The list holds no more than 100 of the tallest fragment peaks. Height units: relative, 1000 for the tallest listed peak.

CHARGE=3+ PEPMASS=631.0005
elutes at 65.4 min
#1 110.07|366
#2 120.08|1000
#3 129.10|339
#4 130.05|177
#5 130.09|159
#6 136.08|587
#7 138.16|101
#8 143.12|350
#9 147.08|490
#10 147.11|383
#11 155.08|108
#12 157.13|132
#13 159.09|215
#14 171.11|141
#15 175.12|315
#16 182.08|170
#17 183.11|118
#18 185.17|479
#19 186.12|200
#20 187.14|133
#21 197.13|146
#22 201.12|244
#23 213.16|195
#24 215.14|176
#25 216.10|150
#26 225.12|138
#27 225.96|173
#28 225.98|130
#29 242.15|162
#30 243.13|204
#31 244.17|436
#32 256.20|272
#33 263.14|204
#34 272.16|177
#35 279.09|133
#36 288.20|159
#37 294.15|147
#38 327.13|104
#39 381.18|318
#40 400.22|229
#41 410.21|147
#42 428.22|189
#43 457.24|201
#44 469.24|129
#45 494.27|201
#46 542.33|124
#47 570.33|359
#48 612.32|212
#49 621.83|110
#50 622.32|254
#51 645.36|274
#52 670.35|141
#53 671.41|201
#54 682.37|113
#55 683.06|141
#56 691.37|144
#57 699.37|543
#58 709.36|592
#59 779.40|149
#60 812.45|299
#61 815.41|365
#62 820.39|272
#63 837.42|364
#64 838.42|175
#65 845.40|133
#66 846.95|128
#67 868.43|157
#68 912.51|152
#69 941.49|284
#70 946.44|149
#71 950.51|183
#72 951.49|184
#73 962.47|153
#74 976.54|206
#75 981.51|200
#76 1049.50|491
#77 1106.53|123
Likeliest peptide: (cam)-TLQGLEIELQSQLSM(ox)K (0.55)
Peak annotations: 709.36 y6, 699.37 b6, 244.17 a2, 147.11 y1, 837.42 y7, 570.33 b5, 129.10 y1-H2O, 381.18 y3, 812.45 b7, 941.49 b8, 645.36 y6-CH4SO, 820.39 y7-NH3, 622.32 y5, 400.22 b3, 457.24 b4, 494.27 y4, 428.22 int QGLE, 272.16 b2, 130.09 y1-NH3, 410.21 y7-H2O++, 294.15 y2, 542.33 a5

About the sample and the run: The sample material stems from Scophthalmus maximus. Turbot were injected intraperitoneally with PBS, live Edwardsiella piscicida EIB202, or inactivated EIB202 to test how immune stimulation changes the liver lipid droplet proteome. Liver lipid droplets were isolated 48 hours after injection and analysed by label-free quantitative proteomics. The sample: material: liver lipid droplets; time: 48 hours post-injection; treatment: PBS injection (control). Protein cleavage by trypsin. Recorded with HCD fragmentation (instrument: Q Exactive HF).